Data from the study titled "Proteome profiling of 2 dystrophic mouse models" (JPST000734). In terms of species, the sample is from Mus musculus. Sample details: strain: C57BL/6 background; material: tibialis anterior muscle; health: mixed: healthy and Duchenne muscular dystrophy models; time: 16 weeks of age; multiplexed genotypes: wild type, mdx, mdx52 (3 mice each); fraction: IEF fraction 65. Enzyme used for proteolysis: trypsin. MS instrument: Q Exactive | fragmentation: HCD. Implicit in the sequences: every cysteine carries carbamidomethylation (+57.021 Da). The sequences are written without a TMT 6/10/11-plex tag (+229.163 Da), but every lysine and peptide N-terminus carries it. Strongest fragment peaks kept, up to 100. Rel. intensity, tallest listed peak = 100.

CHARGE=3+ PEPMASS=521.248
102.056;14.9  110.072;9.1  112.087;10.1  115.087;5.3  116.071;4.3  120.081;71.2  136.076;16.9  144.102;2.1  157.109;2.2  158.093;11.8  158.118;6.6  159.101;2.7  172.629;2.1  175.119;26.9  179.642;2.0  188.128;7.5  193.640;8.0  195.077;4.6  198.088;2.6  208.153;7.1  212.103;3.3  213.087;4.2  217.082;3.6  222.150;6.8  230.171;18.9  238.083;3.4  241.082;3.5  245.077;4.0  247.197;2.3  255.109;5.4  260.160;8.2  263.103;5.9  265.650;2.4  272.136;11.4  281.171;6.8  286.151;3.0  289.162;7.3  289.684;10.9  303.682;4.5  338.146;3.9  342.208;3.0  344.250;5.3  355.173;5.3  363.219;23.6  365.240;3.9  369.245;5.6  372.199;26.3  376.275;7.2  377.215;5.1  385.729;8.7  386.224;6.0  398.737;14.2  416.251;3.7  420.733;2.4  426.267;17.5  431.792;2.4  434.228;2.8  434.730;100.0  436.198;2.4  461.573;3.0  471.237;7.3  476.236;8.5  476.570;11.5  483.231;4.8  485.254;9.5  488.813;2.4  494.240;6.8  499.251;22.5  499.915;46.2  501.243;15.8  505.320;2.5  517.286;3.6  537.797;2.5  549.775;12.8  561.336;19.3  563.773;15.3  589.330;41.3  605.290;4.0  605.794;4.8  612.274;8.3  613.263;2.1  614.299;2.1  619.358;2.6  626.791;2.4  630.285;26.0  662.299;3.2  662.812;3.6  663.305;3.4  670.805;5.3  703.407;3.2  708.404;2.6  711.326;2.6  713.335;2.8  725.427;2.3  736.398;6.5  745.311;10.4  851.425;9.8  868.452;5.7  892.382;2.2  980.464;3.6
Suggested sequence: RGYFDEEM(ox)NR
ID confidence: near certain
Mods: oxidation on M8
Formula: C63[13C]4H101N18[15N]O22S
Intensity explained: 62%
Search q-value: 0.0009
From protein: Plectin (Plec, Q9QXS1)
Observed mass: 1560.722 Da
Fragment assignments: 102.06 imm. E; 112.09 imm. R-NH3; 120.08 imm. F; 136.08 imm. Y; 157.11 y1-H2O; 158.09 y1-NH3; 175.12 y1; 193.64 b1²⁺; 217.08 int DE-CO; 222.15 b2²⁺; 230.17 intact tag; 245.08 int DE; 263.10 int FD; 272.14 y2-NH3; 289.16 y2; 303.68 b3²⁺; 372.20 y3-CH4SO; 377.22 b4²⁺; 426.27 b2-NH3; 434.73 b5²⁺; 436.20 y3; 499.25 b6²⁺; 499.92 precursor-CH4SO³⁺; 501.24 y4-CH4SO; 563.77 b7²⁺; 589.33 b3-NH3; 630.29 y5-CH4SO; 736.40 b4-NH3; 745.31 y6-CH4SO; 851.43 b5-NH3; 868.45 b5; 892.38 y7-CH4SO; 980.46 b6-NH3